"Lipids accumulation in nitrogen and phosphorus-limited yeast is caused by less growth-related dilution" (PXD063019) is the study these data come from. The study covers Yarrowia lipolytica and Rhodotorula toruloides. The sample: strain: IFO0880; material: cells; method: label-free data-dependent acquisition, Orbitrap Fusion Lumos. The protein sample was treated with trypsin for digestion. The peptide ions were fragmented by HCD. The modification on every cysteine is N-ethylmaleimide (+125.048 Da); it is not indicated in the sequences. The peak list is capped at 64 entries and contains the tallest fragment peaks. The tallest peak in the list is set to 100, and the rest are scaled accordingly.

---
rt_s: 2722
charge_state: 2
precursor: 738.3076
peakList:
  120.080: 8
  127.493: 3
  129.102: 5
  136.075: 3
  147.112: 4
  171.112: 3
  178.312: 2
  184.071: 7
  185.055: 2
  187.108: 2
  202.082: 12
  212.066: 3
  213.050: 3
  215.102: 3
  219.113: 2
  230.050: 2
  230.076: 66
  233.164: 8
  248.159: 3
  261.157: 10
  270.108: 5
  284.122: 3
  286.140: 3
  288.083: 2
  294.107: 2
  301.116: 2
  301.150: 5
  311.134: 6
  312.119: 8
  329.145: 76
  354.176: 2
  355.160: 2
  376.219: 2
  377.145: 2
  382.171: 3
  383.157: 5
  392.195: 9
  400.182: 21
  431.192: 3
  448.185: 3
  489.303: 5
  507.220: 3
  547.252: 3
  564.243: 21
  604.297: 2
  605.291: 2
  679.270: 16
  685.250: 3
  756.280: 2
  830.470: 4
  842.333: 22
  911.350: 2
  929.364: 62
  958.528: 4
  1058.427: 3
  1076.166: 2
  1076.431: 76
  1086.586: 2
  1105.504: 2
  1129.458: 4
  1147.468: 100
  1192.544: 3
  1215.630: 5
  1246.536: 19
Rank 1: NDVAFSYDGDMNK (secure, 99%)
Formula: C62H90N16O24S
Precursor error: -1.9 ppm
Explained intensity: 87%
Backbone bonds with an ion: 11 of 12
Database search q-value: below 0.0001
Termini: one end was not made by the enzyme
Fragment ions: 120.080 -> imm. F, 129.102 -> y1-H2O, 136.075 -> imm. Y, 147.112 -> y1, 171.112 -> int VA, 187.108 -> int DV-CO, 202.082 -> a2, 212.066 -> b2-H2O, 213.050 -> b2-NH3, 215.102 -> int DV, 219.113 -> int AF, 230.076 -> b2, 261.157 -> y2, 286.140 -> int DVA, 288.083 -> int DGD, 301.150 -> a3, 311.134 -> b3-H2O, 312.119 -> b3-NH3, 329.145 -> b3, 382.171 -> b4-H2O, 383.157 -> b4-NH3, 392.195 -> y3, 400.182 -> b4, 507.220 -> y4, 547.252 -> b5, 564.243 -> y5, 679.270 -> y6, 842.333 -> y7, 911.350 -> y8-H2O, 929.364 -> y8, 1058.427 -> y9-H2O, 1076.431 -> y9, 1129.458 -> y10-H2O, 1147.468 -> y10, 1246.536 -> y11